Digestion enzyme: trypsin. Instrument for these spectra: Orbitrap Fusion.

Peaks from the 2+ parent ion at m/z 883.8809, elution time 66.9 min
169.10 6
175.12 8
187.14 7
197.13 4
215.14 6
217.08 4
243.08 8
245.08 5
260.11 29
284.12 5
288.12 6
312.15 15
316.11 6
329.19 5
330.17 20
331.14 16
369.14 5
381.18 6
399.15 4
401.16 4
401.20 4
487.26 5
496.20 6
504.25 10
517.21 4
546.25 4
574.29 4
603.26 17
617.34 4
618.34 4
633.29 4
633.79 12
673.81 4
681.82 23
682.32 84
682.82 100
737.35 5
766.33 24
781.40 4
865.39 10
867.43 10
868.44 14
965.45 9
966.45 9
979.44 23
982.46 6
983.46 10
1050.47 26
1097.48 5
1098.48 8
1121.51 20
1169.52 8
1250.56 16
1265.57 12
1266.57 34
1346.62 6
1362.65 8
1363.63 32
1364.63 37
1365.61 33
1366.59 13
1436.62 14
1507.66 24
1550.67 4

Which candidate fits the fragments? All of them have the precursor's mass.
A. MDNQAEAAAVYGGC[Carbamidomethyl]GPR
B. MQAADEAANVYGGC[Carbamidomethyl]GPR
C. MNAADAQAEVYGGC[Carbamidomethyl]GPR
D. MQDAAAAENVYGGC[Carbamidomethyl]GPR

Answer: B
Series b and y, matched ions: 6 for A, 14 for B, 6 for C and 11 for D.

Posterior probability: 99%
Assigned peaks:
  175.12 y_1
  243.08 b_2-NH3
  260.11 b_2
  316.11 int(ADE)
  329.19 y_3
  517.21 b_5
  546.25 y_5
  603.26 y_6
  766.33 y_7
  865.39 y_8
  979.44 y_9
  1050.47 y_10
  1121.51 y_11
  1250.56 y_12
  1436.62 y_14
  1507.66 y_15